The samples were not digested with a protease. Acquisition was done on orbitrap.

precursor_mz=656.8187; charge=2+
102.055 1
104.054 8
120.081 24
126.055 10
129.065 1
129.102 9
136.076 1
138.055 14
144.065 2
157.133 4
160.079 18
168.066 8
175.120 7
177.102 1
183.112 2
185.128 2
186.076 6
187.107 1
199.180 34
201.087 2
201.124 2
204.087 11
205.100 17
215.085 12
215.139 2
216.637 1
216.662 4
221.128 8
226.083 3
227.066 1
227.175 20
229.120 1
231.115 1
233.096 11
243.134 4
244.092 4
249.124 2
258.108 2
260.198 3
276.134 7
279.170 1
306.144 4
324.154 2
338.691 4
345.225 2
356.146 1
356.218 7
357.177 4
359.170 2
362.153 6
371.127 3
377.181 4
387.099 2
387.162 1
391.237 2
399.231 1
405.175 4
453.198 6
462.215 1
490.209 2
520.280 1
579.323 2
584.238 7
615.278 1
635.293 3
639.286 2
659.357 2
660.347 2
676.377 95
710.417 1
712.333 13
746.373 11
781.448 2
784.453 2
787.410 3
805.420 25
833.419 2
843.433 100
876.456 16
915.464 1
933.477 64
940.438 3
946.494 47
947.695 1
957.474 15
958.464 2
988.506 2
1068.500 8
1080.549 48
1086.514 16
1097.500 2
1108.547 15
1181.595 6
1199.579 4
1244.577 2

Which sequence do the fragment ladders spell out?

In neutral form, the 2+ precursor at m/z 656.8187 has a mass of 1311.623 Da.

The y series is read from the C-terminus and starts from water plus a proton (19.018):
y1 175.120: +156.102 = R
y3 345.225: +170.105 = a gap consistent with A + V, or G + L/I
y5 579.323: +234.098 = a gap consistent with A + Y, or F + S, or H + P
y6 676.377: +97.054 = P
y7 805.420: +129.043 = E
y8 876.456: +71.036 = A
y9 933.477: +57.021 = G
y10 1080.549: +147.072 = F
y11 1181.595: +101.046 = T
End of the y ladder to MH+: 131.04 = M

Combined: MTFGAEP<234.098><170.105>R. These steps give only the mass of each gap.

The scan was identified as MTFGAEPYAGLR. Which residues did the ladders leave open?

234.098: YA, 234.100 by calculation
170.105: GL, 170.106 by calculation
Whole peptide: calculated 1311.628 Da, measured 1311.623.

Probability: 90%
Annotated peaks: 102.055 [E immonium]; 104.054 [M immonium]; 120.081 [F immonium]; 129.065 [int(GA)]; 136.076 [Y immonium]; 175.120 [y1]; 201.087 [int(AE)]; 205.100 [a2]; 215.085 [b2-H2O]; 221.128 [int(TF-CO)]; 231.115 [int(TF-H2O)]; 233.096 [b2]; 249.124 [int(TF)]; 258.108 [int(GAE)]; 276.134 [int(FGA)]; 306.144 [int(TFG)]; 338.691 [y6++]; 345.225 [y3]; 362.153 [b3-H2O]; 377.181 [int(TFGA)]; 399.231 [y4-NH3]; 405.175 [int(FGAE)]; 490.209 [b5-H2O]; 579.323 [y5]; 659.357 [y6-NH3]; 676.377 [y6]; 787.410 [y7-H2O]; 805.420 [y7]; 876.456 [y8]; 915.464 [y9-H2O]; 933.477 [y9]; 1080.549 [y10]; 1181.595 [y11]